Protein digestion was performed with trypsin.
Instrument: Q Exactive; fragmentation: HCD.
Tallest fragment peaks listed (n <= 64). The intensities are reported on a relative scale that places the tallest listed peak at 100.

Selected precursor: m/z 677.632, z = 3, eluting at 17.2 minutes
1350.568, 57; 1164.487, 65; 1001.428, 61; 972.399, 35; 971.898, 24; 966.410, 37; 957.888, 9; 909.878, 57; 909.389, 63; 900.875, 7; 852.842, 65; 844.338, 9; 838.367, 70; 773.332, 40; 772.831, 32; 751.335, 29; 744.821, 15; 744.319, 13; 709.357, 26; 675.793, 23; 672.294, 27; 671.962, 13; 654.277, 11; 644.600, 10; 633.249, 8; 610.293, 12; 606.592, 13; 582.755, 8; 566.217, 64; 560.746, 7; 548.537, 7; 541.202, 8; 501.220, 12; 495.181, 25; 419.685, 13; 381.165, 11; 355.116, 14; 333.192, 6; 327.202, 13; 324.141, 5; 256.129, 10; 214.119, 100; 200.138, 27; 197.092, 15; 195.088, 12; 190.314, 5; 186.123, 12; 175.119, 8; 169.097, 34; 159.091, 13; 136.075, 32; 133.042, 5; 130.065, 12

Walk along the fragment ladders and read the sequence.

The precursor m/z of 677.632 at charge 3+ translates to a neutral mass of 2029.874 Da.

y-ion ladder, read starting at the C-terminus, from H2O plus a proton (19.018):
y1 175.119: +156.101 = R
y3 495.181: +320.062 = possibly C(+57.02) + C(+57.02)
y4 566.217: +71.036 = A
y5 751.335: +185.118 = K(+57.02)
y6 838.367: +87.032 = S
y7 1001.428: +163.061 = Y
y8 1164.487: +163.059 = Y
y9 1350.568: +186.081 = W
How far from the last y ion to MH+? 680.31 = a gap, not read here

The b ladder begins at 1.007 (a proton) and is read from the N-terminus:
b2 214.119: +213.112 = a gap, perhaps G + R, or N + V
b3 327.202: +113.083 = L/I

Given the precursor mass, the b ion at 327.202 and the y ion at 1350.568 break bonds that are 354.12 apart: a gap, not read here

Together the steps give (213.112 Da)L(354.12 Da)WYYSK[Carbamidomethyl]A(320.062 Da)R, with each open stretch written as its mass. I and L are not distinguished.

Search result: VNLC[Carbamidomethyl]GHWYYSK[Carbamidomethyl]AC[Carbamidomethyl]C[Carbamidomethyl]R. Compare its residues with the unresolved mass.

213.112 Da is VN, whose residues add up to 213.111.
354.12 Da is C[Carbamidomethyl]GH, whose residues add up to 354.111.
320.062 Da is C[Carbamidomethyl]C[Carbamidomethyl], whose residues add up to 320.061.
Total: 2029.871 Da calculated, 2029.874 Da from the precursor.

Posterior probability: 90%
What each peak is: imm(C(cam)) 133.042; imm(Y) 136.075; imm(W) 159.091; y1 175.119; a2 186.123; int(GH) 195.088; b2-NH3 197.092; b2 214.119; b3 327.202; int(C[Carbamidomethyl]GH) 355.116; int(GHW) 381.165; y6++ 419.685; y3 495.181; y7++ 501.220; int(C[Carbamidomethyl]GHW) 541.202; y4 566.217; y8++ 582.755; y13+++ 606.592; precursor-NH3+++ 671.962; precursor-NH3+++ isotope 672.294; y9++ 675.793; y10++ 744.319; y10++ isotope 744.821; y5 751.335; y11++ 772.831; y11++ isotope 773.332; y6 838.367; y12-NH3++ 844.338; y12++ 852.842; y13-NH3++ 900.875; y13++ 909.389; y14-NH3++ 957.888; y14++ 966.410; y7 1001.428; y8 1164.487; y9 1350.568